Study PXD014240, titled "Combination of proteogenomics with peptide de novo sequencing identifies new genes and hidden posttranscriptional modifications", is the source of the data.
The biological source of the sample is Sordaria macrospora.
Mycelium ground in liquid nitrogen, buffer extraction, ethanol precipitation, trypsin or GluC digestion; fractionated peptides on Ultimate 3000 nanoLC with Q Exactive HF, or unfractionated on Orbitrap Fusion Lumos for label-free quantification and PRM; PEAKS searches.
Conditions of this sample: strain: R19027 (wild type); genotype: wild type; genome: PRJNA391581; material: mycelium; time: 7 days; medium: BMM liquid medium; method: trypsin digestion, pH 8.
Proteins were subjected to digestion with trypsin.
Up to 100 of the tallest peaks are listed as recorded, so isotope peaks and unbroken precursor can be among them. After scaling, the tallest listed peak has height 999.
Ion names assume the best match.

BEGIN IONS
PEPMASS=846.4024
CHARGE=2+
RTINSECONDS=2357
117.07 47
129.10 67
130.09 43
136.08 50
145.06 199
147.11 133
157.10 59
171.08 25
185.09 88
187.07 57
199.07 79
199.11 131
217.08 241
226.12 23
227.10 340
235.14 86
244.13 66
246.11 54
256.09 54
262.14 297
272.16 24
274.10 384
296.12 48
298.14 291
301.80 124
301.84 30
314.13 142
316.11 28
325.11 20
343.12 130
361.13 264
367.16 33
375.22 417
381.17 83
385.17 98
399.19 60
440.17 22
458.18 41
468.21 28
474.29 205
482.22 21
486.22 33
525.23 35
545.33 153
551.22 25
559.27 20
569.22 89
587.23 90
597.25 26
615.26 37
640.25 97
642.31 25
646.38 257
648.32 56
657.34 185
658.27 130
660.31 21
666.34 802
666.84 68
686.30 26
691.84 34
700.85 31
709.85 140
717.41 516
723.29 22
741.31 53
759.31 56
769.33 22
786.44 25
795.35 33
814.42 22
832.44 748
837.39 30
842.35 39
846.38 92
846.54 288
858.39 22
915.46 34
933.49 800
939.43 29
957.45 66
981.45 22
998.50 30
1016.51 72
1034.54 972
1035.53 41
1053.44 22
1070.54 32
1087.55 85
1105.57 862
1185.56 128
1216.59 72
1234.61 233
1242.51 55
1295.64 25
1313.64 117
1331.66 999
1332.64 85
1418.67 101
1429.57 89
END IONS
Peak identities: 147.11 y1, 262.14 y2, 375.22 y3, 474.29 y4, 545.33 y5, 646.38 y6, 717.41 y7, 832.44 y8, 933.49 y9, 1034.54 y10, 1105.57 y11, 1234.61 y12, 1331.66 y13, 666.34 y13 2+, 709.85 y14 2+, 145.06 b2, 274.10 b3, 361.13 b4, 458.18 b5, 587.23 b6, 658.27 b7, 759.31 b8, 129.10 y1-H2O, 130.09 y1-NH3, 244.13 y2-H2O, 814.42 y8-H2O, 1016.51 y10-H2O, 1087.55 y11-H2O, 657.34 y13-H2O 2+, 700.85 y14-H2O 2+, 256.09 b3-H2O, 343.12 b4-H2O, 440.17 b5-H2O, 569.22 b6-H2O, 640.25 b7-H2O, 741.31 b8-H2O, 842.35 b9-H2O, 117.07 a2, 246.11 a3, 837.39 precursor-H2O 2+, 157.10 internal SP-CO, 185.09 internal SP, 187.07 internal GE, 199.07 internal ES-H2O, 199.11 internal PE-CO, 217.08 internal ES, 227.10 internal PE, 272.16 internal TAV, 296.12 internal ESP-H2O, 298.14 internal PEA, 314.13 internal ESP, 385.17 internal SPEA, 399.19 internal PEAT, 615.26 internal PEATTN[Deamidated], 666.84 y13 2+ 13C
Sequence: SGESPEATTN[Deamidated]ATAVLDK (confidence 0.99)
Calculated monoisotopic mass: 1690.7897 Da | Precursor error: +0.3 ppm | Intensity explained: 84% | Bonds covered: 15 of 16 | Organism: Sordaria macrospora | Neutral mass: 1690.790 Da | Residues the ladder does not order: S1-G2